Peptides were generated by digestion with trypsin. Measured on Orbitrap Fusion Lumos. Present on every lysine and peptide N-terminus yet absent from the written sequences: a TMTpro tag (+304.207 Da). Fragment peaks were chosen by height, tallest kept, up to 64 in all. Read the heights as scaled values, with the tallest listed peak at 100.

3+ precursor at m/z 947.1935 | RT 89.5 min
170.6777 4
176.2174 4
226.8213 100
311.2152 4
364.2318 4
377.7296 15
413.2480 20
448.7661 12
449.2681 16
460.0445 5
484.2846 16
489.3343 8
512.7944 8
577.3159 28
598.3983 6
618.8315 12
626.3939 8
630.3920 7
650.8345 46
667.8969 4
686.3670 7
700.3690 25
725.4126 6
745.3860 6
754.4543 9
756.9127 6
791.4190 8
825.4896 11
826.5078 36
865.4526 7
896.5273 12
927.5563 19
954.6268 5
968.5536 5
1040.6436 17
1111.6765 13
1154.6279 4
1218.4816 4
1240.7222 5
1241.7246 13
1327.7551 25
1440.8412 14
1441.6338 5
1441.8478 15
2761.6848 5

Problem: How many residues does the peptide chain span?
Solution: 25 residues.

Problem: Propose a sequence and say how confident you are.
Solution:
1. ALHQAAAGEM(ox)VLSEALTPVLAASLR (confident, 99%)

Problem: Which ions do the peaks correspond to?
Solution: y6 630.3920 | y8 826.5078 | y9 927.5563 | y10 1040.6436 | y11 1111.6765 | y12 1240.7222 | y13 1327.7551 | y14 1440.8412 | b2 489.3343 | b3 626.3939 | b4 754.4543 | b4 2+ 377.7296 | b5 825.4896 | b5 2+ 413.2480 | b6 896.5273 | b6 2+ 448.7661 | b7 2+ 484.2846 | b8 2+ 512.7944 | b9 2+ 577.3159 | b10 2+ 650.8345 | b11 2+ 700.3690 | b12 2+ 756.9127 | b13-H2O 2+ 791.4190 | a3 598.3983 | y14 M+1 1441.8478

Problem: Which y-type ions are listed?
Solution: y6, y8, y9, y10, y11, y12, y13 and y14.

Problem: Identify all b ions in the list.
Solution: b2, b3, b4, b5, b6, b7, b8, b9, b10, b11 and b12.

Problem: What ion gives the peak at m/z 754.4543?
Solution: It is b4 at m/z 754.4543: the first 4 residues (ALHQ), charge 1+.

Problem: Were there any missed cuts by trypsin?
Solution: It has none.